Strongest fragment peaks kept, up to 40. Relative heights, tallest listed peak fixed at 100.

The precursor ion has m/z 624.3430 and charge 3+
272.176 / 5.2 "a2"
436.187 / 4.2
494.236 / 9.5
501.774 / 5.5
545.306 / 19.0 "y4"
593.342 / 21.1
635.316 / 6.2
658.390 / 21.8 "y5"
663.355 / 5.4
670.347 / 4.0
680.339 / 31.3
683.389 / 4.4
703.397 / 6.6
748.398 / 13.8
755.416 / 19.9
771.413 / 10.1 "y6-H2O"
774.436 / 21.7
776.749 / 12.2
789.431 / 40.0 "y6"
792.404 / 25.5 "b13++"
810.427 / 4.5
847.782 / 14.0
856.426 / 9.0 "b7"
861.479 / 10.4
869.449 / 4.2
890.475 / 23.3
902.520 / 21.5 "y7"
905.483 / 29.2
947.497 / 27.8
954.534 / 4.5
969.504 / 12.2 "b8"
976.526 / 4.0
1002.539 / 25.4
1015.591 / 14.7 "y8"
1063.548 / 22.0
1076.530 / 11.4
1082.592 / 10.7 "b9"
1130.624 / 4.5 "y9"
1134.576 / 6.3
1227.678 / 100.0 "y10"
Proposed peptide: LWTDKPDILMIQELR - confident, 99%
Molecular formula: C85H139N21O24S
Calculated monoisotopic mass: 1870.0023 Da
Precursor mass error: +2.6 ppm
Matched intensity: 45%
Bond coverage: 8 of 14
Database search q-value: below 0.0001
Organism: Toxoplasma gondii
Precursor neutral mass: 1870.007 Da

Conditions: The study covers Homo sapiens and Toxoplasma gondii RH. Sample conditions: strain: RH AP2XII-1 mAID / AP2XI-2 mAID; material: infected human foreskin fibroblast cells; genotype: AP2XII-1 and AP2XI-2 conditional double knockdown (auxin-inducible degron); treatment: indole-3-acetic acid (AP2 depletion); time: 48 h; medium: DMEM with 10% fetal bovine serum. The protease here was trypsin. Acquired on Q Exactive HF.